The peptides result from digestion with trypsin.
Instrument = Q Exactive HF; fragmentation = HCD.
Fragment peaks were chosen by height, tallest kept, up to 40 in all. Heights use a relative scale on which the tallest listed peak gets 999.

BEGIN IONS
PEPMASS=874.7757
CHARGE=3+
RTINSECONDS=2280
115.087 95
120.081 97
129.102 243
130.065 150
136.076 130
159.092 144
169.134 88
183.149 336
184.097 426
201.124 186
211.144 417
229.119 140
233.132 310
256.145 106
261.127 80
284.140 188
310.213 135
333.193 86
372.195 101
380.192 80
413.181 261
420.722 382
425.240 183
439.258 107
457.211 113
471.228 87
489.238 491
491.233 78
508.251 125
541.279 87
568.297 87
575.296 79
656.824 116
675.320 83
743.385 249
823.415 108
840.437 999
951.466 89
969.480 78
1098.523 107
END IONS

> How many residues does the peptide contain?
It contains 20 residues.

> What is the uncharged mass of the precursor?
First m/z − 1.00728, then × 3: 2621.305 Da.

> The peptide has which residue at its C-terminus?
That is lysine (K).

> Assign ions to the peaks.
y1-H2O = 129.102, W immonium = 159.092, internal PL-CO = 183.149, internal VE-CO = 201.124, internal PL = 211.144, internal VE = 229.119, a2 = 233.132, internal PW-CO = 256.145, b2 = 261.127, internal PW = 284.140, internal PLV = 310.213, y2 = 333.193, y6²⁺ = 372.195, internal PPAN = 380.192, internal PWE = 413.181, y7²⁺ = 420.722, b3-CH4SO = 425.240, internal EPLV = 439.258, b3-H2O = 471.228, b3 = 489.238, internal PPANQ = 508.251, internal KPWE = 541.279, internal PLVEE = 568.297, y4 = 575.296, b9²⁺ = 656.824, b4 = 675.320, y6 = 743.385, y7-NH3 = 823.415, y7 = 840.437, y8-H2O = 951.466, y8 = 969.480, y9 = 1098.523

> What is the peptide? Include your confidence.
M[Oxidation]LK[Succinyl]WKPWEPLVEEPPANQWK
Probability: 99%
Also possible: nothing close